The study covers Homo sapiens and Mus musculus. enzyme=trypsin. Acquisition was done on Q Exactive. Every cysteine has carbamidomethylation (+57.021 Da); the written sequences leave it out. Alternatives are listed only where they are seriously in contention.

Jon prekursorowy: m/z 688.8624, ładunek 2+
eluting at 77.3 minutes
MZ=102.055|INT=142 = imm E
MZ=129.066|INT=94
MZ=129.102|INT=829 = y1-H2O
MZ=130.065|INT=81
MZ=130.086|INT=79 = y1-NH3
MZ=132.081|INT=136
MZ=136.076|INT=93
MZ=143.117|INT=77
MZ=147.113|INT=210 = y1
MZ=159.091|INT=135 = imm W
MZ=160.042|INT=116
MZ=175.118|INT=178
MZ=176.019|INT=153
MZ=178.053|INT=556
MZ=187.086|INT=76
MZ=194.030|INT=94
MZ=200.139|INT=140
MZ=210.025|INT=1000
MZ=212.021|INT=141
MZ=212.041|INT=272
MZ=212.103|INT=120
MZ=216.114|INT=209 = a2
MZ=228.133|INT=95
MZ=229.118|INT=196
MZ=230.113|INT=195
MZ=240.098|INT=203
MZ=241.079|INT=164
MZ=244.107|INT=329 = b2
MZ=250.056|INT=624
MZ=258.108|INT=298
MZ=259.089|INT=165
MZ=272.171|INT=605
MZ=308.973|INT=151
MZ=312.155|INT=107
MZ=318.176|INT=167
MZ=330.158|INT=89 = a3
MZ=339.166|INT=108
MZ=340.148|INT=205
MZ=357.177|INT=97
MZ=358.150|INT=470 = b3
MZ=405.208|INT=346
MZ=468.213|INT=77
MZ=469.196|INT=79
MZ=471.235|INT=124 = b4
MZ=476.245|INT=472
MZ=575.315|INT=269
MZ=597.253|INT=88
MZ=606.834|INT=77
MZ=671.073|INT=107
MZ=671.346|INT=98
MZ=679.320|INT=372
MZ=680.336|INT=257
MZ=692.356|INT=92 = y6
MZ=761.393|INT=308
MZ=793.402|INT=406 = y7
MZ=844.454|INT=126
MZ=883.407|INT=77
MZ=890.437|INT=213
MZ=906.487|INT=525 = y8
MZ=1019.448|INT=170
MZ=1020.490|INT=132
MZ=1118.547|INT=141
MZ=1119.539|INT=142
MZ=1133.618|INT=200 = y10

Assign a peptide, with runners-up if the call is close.
* GWNILTNSEKSK 0.99
Another precursor seems to contribute: QEVEEWVASGNK, charge 2, m/z 688.33; its peaks: b2 at 258.108 | y3 at 318.176 | b3 at 357.177 | y4 at 405.208 | y5 at 476.245 | y6 at 575.315 | y7 at 761.393 | y8 at 890.437 | y10 at 1118.547